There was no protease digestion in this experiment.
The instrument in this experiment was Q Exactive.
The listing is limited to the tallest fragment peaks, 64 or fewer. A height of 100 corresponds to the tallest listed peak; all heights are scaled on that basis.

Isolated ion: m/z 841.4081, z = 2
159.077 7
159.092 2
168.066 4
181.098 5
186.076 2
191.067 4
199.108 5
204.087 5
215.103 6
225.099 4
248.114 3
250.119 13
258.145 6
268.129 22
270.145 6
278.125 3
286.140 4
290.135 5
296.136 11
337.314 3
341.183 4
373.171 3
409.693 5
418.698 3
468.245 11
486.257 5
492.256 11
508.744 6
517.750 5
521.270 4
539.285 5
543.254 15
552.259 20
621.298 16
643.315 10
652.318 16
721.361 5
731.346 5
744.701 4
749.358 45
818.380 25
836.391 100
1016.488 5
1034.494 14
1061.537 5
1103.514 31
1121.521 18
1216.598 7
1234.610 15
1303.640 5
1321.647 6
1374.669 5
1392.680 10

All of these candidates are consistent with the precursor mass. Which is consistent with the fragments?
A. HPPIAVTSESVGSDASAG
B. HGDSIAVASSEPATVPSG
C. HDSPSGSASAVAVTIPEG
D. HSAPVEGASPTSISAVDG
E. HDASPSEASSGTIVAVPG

D, i.e. HSAPVEGASPTSISAVDG. Matched b and y ions stand at 0 for A, 0 for B, 0 for C, 15 for D and 0 for E.

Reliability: 0.99
Interpreted peaks:
159.077	int. SA
181.098	int. PT-18
191.067	y2
199.108	int. PT
215.103	int. VD
225.099	b2
258.145	int. SAV
268.129	int. VEG-18
278.125	b3-18
286.140	int. VEG
290.135	y3
296.136	b3
373.171	int. SPTS
409.693	b9-18^2
418.698	b9^2
486.257	int. PTSIS
492.256	b5
508.744	b11-18^2
517.750	b11^2
552.259	b12-18^2
621.298	b6
652.318	b14-18^2
721.361	a8
731.346	b8-18
749.358	b8
818.380	b9-18
836.391	b9
1016.488	b11-18
1034.494	b11
1103.514	b12-18
1121.521	b12
1216.598	b13-18
1234.610	b13
1303.640	b14-18
1321.647	b14
1374.669	b15-18
1392.680	b15